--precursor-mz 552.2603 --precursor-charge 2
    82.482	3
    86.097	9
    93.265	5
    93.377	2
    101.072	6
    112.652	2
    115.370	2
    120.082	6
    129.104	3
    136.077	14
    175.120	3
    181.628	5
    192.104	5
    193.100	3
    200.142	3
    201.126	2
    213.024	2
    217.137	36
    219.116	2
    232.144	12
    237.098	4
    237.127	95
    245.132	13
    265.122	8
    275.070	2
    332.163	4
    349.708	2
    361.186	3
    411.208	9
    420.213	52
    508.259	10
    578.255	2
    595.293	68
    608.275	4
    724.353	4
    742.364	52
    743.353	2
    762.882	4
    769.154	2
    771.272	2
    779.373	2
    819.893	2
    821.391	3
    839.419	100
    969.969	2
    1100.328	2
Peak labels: imm F (120.082) | imm Y (136.077) | y1 (175.120) | int. PF-CO (217.137) | y2 (232.144) | a2 (237.127) | int. PF (245.132) | b2 (265.122) | int. PFS (332.163) | y3 (361.186) | y7-H2O++ (411.208) | y7++ (420.213) | y4 (508.259) | y5 (595.293) | y6-H2O (724.353) | y6 (742.364) | b6 (743.353) | y7 (839.419)
Assignment: TYPFSFEGR
Assignment confidence: very high
Mods: none
Formula: C52H70N12O15
Theoretical neutral mass: 1102.5084 Da
Cleavages seen: 7 of 8
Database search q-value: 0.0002
Protein: Cell division protein FtsZ homolog 1, chloroplastic (FTSZ1, Q42545)
Protein positions: 195-203
Taxon: Arabidopsis thaliana
Precursor neutral mass: 1102.506 Da
Cleavage: one end was not made by the enzyme
Order not fixed by the main ion series: T1-Y2

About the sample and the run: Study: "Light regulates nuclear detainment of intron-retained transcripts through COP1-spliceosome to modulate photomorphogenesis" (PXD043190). The sample originates from Arabidopsis thaliana. Sample details: genotype: DCS2 overexpression (YFP tag); treatment: immunoprecipitation bait DCS2 (YFP tag). Protein digestion was performed with trypsin. Spectra from Orbitrap Fusion, fragmentation method HCD.